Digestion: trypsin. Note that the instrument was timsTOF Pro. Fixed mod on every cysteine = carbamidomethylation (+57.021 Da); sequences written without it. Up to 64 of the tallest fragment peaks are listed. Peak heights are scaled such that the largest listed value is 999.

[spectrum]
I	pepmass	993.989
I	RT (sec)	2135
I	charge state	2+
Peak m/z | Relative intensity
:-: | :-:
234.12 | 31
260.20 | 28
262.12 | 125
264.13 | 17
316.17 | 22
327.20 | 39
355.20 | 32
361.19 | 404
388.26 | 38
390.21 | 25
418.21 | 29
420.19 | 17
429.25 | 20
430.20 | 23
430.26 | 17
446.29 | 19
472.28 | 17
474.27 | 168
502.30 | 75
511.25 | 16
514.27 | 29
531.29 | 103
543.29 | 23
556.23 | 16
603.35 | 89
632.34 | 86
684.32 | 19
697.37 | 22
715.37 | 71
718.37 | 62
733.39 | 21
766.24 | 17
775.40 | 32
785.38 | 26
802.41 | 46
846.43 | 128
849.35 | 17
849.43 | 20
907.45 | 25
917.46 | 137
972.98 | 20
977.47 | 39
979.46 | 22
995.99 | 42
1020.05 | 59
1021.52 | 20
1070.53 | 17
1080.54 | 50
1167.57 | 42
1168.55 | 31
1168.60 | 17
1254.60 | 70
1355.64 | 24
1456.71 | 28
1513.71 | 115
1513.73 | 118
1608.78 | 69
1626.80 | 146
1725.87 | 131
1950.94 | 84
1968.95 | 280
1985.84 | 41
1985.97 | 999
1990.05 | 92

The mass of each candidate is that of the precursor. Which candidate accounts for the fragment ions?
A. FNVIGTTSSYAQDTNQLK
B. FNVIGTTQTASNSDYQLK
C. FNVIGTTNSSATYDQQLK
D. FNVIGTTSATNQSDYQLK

The answer is A.

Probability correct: 99%
Interpreted peaks: 260.20 -> y2, 388.26 -> y3, 502.30 -> y4, 603.35 -> y5, 718.37 -> y6, 846.43 -> y7, 917.46 -> y8, 1080.54 -> y9, 1167.57 -> y10, 1254.60 -> y11, 1355.64 -> y12, 1456.71 -> y13, 1513.71 -> y14, 1626.80 -> y15, 1725.87 -> y16, 262.12 -> b2, 361.19 -> b3, 474.27 -> b4, 531.29 -> b5, 632.34 -> b6, 733.39 -> b7, 907.45 -> b9, 1070.53 -> b10, 1608.78 -> y15-H2O, 514.27 -> b5-NH3, 715.37 -> b7-H2O, 802.41 -> b8-H2O, 234.12 -> a2, 327.20 -> int NVI